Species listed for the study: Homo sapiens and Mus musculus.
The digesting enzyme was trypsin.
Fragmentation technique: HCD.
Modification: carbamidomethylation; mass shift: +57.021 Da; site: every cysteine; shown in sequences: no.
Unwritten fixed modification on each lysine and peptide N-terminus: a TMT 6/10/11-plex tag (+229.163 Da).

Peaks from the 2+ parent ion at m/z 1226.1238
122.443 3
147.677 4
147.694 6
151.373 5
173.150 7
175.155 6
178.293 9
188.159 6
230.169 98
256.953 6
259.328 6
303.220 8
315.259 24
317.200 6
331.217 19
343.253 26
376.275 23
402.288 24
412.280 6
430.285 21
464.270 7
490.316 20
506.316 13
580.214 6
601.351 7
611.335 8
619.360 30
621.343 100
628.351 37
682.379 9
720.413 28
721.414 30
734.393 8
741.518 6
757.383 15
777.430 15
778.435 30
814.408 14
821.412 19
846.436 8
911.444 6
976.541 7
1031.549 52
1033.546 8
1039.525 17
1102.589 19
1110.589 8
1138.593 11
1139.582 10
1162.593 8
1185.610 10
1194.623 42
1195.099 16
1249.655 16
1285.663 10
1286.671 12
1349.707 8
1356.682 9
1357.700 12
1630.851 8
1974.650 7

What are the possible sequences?
TVM[Oxidation]DEGPQVFAPLSDENK
Match probability: 0.99
Alternatives: none found

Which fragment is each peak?
230.169 -> cleaved tag, 303.220 -> a(1), 331.217 -> b(1), 376.275 -> y(1), 402.288 -> a(2), 412.280 -> b(2)-H2O, 430.285 -> b(2), 490.316 -> y(2), 601.351 -> y(3)-H2O, 619.360 -> y(3), 628.351 -> b(4)-CH4SO, 734.393 -> y(4), 814.408 -> b(6)-CH4SO, 821.412 -> y(5), 1031.549 -> y(7), 1039.525 -> b(8)-CH4SO, 1102.589 -> y(8), 1138.593 -> b(9)-CH4SO, 1249.655 -> y(9), 1285.663 -> b(10)-CH4SO, 1286.671 -> b(10)-CH4SO isotope

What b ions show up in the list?
b1 and b2.

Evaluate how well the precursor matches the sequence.
A theoretical m/z of 1226.1275 puts the error at -3.0 ppm.